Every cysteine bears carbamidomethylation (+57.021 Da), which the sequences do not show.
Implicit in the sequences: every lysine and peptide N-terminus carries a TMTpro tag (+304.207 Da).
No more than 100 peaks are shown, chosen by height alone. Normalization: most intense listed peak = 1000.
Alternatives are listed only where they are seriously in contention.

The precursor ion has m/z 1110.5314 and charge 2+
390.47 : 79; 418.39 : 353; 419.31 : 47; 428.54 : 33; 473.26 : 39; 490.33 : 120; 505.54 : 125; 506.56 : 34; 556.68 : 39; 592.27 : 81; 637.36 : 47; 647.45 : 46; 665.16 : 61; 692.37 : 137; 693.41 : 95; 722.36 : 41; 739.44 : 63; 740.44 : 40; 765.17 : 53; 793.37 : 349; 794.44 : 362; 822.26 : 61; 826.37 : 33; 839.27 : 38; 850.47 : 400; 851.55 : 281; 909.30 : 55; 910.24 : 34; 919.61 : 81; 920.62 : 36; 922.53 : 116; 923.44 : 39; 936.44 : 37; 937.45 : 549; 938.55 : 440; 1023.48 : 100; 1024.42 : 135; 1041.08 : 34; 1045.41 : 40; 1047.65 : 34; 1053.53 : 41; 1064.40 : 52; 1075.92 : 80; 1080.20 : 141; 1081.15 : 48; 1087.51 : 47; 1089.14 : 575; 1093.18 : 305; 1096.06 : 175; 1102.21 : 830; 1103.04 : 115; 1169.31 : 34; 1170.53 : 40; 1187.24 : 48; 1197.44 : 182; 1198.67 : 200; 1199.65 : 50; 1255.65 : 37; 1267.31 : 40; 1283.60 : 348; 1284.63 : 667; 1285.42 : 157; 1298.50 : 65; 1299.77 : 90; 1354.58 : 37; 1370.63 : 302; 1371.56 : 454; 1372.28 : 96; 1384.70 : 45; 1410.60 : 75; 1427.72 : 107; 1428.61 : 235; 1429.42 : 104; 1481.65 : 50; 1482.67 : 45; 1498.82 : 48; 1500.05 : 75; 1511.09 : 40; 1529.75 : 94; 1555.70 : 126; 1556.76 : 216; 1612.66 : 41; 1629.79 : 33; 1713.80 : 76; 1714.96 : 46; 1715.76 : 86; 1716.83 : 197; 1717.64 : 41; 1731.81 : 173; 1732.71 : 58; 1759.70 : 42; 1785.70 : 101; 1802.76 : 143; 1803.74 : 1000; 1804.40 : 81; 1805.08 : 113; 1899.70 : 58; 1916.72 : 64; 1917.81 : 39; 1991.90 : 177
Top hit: LSCGQSPYTETTTWER, almost certain
Modified residues: only the fixed ones
Protein: Isoform 2 of Ras GTPase-activating protein nGAP (RASAL2, Q9UJF2-2)
Species: Homo sapiens
Observed mass: 2219.048 Da
What each peak is: 418.39 b1; 419.31 b1 M+1; 473.26 y3-NH3; 490.33 y3; 637.36 a3; 647.45 b3-H2O; 692.37 y5; 722.36 b4; 793.37 y6; 850.47 b5; 851.55 b5 M+1; 919.61 b6-H2O; 920.62 b6-H2O M+1; 922.53 y7; 923.44 y7 M+1; 937.45 b6; 1023.48 y8; 1283.60 y10; 1298.50 b9; 1370.63 y11; 1410.60 b10-NH3; 1427.72 b10; 1481.65 y12-NH3; 1482.67 y12-NH3 M+1; 1498.82 y12; 1555.70 y13; 1612.66 b12-NH3; 1629.79 b12; 1713.80 b13-NH3; 1714.96 b13-NH3 M+1; 1715.76 y14; 1785.70 y15-NH3; 1802.76 y15

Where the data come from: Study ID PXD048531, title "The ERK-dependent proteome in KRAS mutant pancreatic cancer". Derived from Homo sapiens. Experimental condition: material: cultured cells; health: pancreatic ductal adenocarcinoma (KRAS mutant); extract: total peptides (global proteome); multiplexed conditions: SCH772984 1 uM vs vehicle (DMSO), 1 h and 24 h; fraction: 15. Proteins were proteolysed with trypsin. Precursors were fragmented using CID; instrument: Orbitrap Fusion Lumos. Fragment m/z values are accurate only to about 0.5.